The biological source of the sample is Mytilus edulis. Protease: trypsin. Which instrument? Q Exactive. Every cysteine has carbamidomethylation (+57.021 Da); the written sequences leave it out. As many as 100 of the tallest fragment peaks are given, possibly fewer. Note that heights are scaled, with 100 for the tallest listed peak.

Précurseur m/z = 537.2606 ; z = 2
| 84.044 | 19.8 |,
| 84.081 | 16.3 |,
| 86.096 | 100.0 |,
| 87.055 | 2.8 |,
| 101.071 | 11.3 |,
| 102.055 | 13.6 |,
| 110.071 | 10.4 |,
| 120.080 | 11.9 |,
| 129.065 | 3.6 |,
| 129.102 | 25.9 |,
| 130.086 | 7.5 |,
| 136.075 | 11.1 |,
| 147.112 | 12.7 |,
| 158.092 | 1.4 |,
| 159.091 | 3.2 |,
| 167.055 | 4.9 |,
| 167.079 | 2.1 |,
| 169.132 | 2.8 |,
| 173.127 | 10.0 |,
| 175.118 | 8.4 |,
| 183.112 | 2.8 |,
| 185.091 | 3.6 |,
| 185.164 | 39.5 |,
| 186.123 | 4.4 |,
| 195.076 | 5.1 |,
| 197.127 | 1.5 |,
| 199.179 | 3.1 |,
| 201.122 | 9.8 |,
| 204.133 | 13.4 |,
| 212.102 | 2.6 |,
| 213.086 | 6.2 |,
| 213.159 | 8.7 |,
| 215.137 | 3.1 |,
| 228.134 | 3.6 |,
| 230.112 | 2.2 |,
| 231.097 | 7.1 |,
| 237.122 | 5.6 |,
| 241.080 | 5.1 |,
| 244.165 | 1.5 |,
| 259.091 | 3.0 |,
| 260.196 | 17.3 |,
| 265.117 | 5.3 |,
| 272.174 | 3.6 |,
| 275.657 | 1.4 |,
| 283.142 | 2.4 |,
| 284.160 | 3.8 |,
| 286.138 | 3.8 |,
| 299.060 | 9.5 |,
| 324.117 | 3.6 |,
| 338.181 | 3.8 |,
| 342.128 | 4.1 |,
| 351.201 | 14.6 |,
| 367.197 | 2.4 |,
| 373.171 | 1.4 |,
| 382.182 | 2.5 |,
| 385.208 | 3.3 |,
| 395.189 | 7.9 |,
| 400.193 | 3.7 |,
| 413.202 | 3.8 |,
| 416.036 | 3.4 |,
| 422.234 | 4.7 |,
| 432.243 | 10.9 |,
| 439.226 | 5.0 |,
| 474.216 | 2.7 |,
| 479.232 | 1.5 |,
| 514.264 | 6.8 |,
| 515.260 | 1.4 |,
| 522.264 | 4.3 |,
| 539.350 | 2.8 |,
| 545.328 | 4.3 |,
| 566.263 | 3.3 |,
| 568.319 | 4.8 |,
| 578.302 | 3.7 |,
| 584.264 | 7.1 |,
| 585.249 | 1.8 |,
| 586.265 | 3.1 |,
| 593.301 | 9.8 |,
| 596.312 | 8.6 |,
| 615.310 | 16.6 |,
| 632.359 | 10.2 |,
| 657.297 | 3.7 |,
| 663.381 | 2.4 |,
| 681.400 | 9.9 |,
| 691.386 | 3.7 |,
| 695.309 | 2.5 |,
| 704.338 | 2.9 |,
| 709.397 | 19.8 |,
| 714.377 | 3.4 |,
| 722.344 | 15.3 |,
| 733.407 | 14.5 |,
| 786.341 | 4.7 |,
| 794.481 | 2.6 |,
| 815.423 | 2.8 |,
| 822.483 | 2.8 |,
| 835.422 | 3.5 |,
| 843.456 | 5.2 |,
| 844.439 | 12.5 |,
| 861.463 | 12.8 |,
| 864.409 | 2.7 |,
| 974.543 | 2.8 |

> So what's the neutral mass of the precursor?
It comes to 1072.507 Da, via (m/z − 1.00728) × 2.

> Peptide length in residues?
9 residues long.

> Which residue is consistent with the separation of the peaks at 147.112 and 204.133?
A gap of 57.021 fits glycine (G), residue mass 57.021.

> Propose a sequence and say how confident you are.
EETVTYFGK
ID confidence: 0.99
Alternatives: none found

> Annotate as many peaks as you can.
y1-H2O: 129.102
immonium E-H2O: 84.044
y5: 615.310
immonium K-NH3: 84.081
y3: 351.201
a1: 102.055
y2: 204.133
y1: 147.112
immonium F: 120.080
immonium Y: 136.075
y1-NH3: 130.086
a2: 231.097
y4: 514.264
b2-H2O: 241.080
y2-H2O: 186.123
b3-H2O: 342.128
y6: 714.377
b2: 259.091
y7: 815.423

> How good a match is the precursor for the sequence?
Error in ppm: -1.0 (calculated m/z 537.2611).

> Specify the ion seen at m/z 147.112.
The ion y1 gives the peak at m/z 147.112; it corresponds to the last residue (K), charge 1+.

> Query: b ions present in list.
b2.